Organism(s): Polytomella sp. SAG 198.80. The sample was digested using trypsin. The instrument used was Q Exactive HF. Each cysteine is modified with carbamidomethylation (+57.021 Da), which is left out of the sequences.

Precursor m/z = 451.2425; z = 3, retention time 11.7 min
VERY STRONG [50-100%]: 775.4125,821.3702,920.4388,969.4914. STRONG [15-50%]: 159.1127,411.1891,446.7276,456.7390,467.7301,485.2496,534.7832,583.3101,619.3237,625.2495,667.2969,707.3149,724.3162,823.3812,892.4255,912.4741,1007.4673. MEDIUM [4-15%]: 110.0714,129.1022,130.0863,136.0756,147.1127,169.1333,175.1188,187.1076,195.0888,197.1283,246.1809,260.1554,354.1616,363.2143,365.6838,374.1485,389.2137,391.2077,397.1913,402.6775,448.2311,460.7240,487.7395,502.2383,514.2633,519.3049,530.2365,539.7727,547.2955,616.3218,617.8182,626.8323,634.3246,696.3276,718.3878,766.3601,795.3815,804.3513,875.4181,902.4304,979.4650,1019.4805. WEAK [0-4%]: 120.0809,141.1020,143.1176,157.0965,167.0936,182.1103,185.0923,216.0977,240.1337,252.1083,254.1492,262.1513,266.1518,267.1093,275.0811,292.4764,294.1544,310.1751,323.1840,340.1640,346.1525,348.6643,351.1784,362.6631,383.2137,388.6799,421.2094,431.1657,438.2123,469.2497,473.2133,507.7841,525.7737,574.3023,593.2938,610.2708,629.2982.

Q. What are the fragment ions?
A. 110.0714 = Imm-H; 129.1022 = y1-H2O; 130.0863 = y1-NH3; 147.1127 = y1; 157.0965 = int VG; 159.1127 = a2; 167.0936 = int GH-CO; 169.1333 = int PV-CO; 185.0923 = int SP; 187.1076 = b2; 195.0888 = int GH; 197.1283 = int PV; 246.1809 = y2; 252.1083 = int GHG; 254.1492 = int PVG; 266.1518 = b3-H2O; 275.0811 = int CN; 294.1544 = int VGH; 351.1784 = int VGHG; 374.1485 = int VCN; 391.2077 = int PVGH; 438.2123 = b9-H2O(2+); 448.2311 = int PVGHG; 456.7390 = y8(2+); 473.2133 = int VCNV; 485.2496 = y9(2+); 534.7832 = y10(2+); 547.2955 = int PVGHGV; 583.3101 = y11(2+); 616.3218 = b7-H2O; 617.8182 = y12-H2O(2+); 619.3237 = y5; 626.8323 = y12(2+); 634.3246 = b7; 718.3878 = y6; 775.4125 = y7; 875.4181 = b9-H2O; 912.4741 = y8; 969.4914 = y9; 1007.4673 = b10

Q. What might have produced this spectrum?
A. VSPVGHGVCNVVK [0.99]